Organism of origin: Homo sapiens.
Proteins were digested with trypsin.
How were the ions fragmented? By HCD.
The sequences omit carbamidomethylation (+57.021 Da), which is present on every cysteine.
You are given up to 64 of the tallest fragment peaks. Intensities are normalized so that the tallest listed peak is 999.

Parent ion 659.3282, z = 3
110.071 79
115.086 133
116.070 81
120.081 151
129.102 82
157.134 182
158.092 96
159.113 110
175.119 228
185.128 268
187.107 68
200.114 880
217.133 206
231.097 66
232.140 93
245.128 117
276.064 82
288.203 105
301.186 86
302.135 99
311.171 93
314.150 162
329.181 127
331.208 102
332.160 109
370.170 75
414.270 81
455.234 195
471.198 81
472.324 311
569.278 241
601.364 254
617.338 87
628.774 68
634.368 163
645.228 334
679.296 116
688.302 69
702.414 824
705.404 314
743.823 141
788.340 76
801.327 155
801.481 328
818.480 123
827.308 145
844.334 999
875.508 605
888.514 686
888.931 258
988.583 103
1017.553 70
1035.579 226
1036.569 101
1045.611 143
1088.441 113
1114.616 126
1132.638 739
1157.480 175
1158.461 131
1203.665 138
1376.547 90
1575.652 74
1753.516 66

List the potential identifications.
(carb)-RPSANCDPFSVTEALIR
Posterior probability: 0.99
Not ruled out: none

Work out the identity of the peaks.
[(120.081, "imm(F)"), (157.134, "AL-CO internal"), (158.092, "y1-NH3"), (159.113, "SV-CO internal"), (175.119, "y1"), (185.128, "AL internal"), (187.107, "SV internal"), (200.114, "b1"), (217.133, "PF-CO internal"), (231.097, "TE internal"), (245.128, "PF internal"), (276.064, "CD internal"), (288.203, "y2"), (301.186, "y5 2+"), (302.135, "TEA internal"), (314.150, "PFS-H2O internal"), (332.160, "PFS internal"), (370.170, "PSAN internal"), (455.234, "b4"), (471.198, "b8 2+"), (472.324, "y4"), (569.278, "b5"), (601.364, "y5"), (628.774, "b11-H2O 2+"), (645.228, "PSANCD internal"), (679.296, "b12-H2O 2+"), (688.302, "b12 2+"), (702.414, "y6"), (743.823, "b13-H2O 2+"), (788.340, "b14 2+"), (801.481, "y7"), (827.308, "b7-NH3"), (844.334, "b7"), (888.514, "y8"), (888.931, "y16 2+"), (1035.579, "y9"), (1114.616, "y10-H2O"), (1132.638, "y10"), (1157.480, "b10-H2O"), (1158.461, "b10-NH3")]

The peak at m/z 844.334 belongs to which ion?
Assignment for m/z 844.334: b7, i.e. the first 7 residues (RPSANCD), charge 1+.

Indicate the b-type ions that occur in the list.
b1, b4, b5, b7, b8, b12 and b14.

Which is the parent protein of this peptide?
Glutamine synthetase (GLUL, P15104), residues 341 to 357.

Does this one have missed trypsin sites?
Missed sites: 0.